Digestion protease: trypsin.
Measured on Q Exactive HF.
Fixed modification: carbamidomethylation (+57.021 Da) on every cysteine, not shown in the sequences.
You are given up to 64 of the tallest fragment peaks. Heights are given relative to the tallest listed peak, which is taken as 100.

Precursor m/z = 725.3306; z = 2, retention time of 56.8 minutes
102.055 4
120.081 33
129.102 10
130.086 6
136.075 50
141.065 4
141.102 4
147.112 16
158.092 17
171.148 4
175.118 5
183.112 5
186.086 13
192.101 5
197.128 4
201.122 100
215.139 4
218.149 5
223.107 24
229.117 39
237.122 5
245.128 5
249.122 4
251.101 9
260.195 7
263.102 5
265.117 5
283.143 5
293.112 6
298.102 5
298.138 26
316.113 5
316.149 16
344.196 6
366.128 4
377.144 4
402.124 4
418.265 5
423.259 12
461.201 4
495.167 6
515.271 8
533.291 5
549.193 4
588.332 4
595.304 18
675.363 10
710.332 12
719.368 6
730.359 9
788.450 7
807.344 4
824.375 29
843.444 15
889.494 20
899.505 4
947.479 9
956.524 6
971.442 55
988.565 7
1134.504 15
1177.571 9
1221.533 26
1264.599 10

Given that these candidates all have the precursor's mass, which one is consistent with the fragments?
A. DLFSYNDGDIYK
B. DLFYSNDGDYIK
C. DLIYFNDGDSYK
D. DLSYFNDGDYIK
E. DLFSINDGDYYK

Option: D; peptide: DLSYFNDGDYIK.

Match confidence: 0.99
Peak labels: 120.081 is imm. F | 129.102 is y1-18 | 130.086 is y1-17 | 136.075 is imm. Y | 147.112 is y1 | 201.122 is a2 | 223.107 is internal SY-28 | 229.117 is b2 | 251.101 is internal SY | 260.195 is y2 | 298.138 is b3-18 | 316.149 is b3 | 377.144 is internal FND | 402.124 is internal NDGD | 423.259 is y3 | 461.201 is b4-18 | 595.304 is y5 | 710.332 is y6 | 807.344 is y7-17 | 824.375 is y7 | 971.442 is y8 | 1134.504 is y9 | 1221.533 is y10